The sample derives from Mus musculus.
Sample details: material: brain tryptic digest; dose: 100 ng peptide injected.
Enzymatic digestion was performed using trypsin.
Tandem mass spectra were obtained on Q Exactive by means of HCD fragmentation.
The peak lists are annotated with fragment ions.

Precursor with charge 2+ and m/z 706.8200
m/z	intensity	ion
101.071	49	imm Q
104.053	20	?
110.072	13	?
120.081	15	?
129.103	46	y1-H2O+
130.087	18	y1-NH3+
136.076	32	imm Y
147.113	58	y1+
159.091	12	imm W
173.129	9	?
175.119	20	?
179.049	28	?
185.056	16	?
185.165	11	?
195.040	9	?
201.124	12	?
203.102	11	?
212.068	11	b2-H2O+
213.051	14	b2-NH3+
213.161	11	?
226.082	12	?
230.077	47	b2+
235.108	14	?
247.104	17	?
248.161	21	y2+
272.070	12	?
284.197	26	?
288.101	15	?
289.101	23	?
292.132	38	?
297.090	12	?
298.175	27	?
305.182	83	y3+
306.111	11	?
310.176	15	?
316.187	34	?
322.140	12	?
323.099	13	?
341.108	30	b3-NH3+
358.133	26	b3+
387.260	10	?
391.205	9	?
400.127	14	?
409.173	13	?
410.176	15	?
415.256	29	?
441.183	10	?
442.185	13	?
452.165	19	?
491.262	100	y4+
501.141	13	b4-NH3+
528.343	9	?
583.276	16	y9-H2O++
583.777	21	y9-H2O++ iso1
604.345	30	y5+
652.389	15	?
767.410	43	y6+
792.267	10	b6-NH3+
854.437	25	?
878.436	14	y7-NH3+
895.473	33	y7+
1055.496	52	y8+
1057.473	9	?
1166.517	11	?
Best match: DNQC[Carbamidomethyl]QYIWGTK (0.99)
PTMs: carbamidomethylation on C4 | Cleavages seen: 9 of 10 | Protein match: Disintegrin and metalloproteinase domain-containing protein 23 (Adam23, Q9R1V7) | Protein's organism: Mus musculus | Neutral mass: 1411.625 Da | Stretches of unproven order: D1-N2